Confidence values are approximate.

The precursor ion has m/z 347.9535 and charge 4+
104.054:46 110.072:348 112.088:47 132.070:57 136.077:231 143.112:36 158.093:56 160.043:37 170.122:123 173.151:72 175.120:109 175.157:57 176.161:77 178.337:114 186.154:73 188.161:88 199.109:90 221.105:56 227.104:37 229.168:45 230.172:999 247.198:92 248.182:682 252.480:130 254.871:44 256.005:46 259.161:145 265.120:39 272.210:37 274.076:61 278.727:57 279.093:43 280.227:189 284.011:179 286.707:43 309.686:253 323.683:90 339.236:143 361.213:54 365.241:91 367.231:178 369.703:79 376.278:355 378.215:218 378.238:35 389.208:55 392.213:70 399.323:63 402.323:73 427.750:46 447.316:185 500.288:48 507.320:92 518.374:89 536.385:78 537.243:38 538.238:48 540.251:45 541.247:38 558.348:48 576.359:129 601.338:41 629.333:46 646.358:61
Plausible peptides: {"(+229.16)-MREHVMK(+229.16)": "99%"}
PTMs: a TMT 6/10/11-plex tag on the N-terminus and a TMT 6/10/11-plex tag on K7
Cleavages seen: 6 of 6
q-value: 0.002
Measured neutral mass: 1387.785 Da
Order not shown by the fragments: none
Ion assignments:
tag ion: 230.172
y(1): 376.278
immonium H: 110.072
b(2)²⁺: 259.161
y(2): 507.320
b(3)²⁺: 323.683
b(4)²⁺: 392.213
b(3): 646.358
b(1): 361.213
b(2)-NH3: 500.288
immonium R-NH3: 112.088
b(3)-NH3: 629.333
immonium M: 104.054

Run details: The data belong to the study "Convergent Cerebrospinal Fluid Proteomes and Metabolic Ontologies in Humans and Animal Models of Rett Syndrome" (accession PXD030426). The study covers Homo sapiens and Rattus norvegicus. Protease used: trypsin. Mass spectrometer Orbitrap Fusion Lumos, fragmentation HCD.